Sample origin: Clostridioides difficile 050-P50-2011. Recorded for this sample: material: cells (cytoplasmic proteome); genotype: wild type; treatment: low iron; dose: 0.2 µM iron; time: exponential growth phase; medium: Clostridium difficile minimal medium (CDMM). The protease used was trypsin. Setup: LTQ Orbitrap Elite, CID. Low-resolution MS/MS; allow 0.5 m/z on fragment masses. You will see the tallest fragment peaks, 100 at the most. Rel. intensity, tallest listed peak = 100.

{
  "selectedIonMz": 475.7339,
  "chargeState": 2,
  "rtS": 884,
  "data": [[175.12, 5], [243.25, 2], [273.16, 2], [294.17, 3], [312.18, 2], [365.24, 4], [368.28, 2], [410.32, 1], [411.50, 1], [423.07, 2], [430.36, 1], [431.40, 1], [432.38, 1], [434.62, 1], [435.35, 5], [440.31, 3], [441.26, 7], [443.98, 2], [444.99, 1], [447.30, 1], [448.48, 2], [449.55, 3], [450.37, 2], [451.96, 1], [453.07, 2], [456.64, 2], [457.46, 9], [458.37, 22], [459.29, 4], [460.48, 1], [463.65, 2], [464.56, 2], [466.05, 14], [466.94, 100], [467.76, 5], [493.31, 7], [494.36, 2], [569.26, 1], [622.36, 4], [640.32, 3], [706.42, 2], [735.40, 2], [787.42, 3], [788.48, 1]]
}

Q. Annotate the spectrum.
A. 466.94 -> precursor-H2O^2, 458.37 -> b(4), 493.31 -> y(4), 441.26 -> b(4)-NH3, 459.29 -> b(4)+i, 622.36 -> y(5), 365.24 -> y(3), 787.42 -> b(7)-NH3, 440.31 -> b(4)-H2O, 294.17 -> y(2), 640.32 -> b(6)-NH3, 494.36 -> y(4)+i, 788.48 -> b(7)-NH3+i

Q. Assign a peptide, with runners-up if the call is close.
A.
1. QSLEQAM[+15.9949]K, 99%

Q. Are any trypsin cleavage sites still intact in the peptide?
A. Zero.

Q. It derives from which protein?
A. DUF4132 domain-containing protein (KRQ00_003468, A0A9P3WVS3), residues 1352 to 1359 (shared; other genes: 6).

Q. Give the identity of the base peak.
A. Peak m/z 466.94 -> precursor-H2O^2: the whole peptide after loss of water.

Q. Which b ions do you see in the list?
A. b4.